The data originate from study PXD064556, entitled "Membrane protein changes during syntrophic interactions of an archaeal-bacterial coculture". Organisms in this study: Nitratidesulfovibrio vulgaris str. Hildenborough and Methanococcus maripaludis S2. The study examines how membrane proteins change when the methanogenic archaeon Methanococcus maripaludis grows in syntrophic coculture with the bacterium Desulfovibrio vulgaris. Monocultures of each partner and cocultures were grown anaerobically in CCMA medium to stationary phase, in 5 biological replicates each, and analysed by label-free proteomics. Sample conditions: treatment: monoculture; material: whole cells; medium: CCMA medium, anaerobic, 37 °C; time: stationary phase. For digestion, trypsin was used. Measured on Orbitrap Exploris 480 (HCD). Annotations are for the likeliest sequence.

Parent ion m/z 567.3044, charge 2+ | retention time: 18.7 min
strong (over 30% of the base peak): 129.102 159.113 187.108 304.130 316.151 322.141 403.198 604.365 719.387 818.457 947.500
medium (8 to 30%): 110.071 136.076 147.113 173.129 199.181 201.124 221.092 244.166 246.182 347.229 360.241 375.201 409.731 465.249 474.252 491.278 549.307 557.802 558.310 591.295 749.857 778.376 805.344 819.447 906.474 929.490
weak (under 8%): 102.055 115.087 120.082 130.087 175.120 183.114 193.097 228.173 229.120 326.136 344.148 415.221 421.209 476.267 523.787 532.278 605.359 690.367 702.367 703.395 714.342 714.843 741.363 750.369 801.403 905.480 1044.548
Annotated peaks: y1 at 147.113, y3 at 360.241, y4 at 491.278, y5 at 604.365, y6 at 719.387, y7 at 818.457, y7(2+) at 409.731, y8 at 947.500, y8(2+) at 474.252, y9(2+) at 523.787, b2 at 187.108, b3 at 316.151, b4 at 415.221, y1-H2O at 129.102, y1-NH3 at 130.087, y6-NH3 at 702.367, y8-H2O at 929.490, y8-H2O(2+) at 465.249, a2 at 159.113, int(VE-CO) at 201.124, int(VE) at 229.120, int(EVD-H2O) at 326.136, int(EVD) at 344.148, imm. E at 102.055
Rank 1: SVEVDLMGRK, near certain
PTMs: none | Chemical formula: C47H84N14O16S | Bonds covered: 8 of 9 | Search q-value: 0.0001 | From protein: Histidine--tRNA ligase (hisS, P60921) | Taxon: Methanococcus maripaludis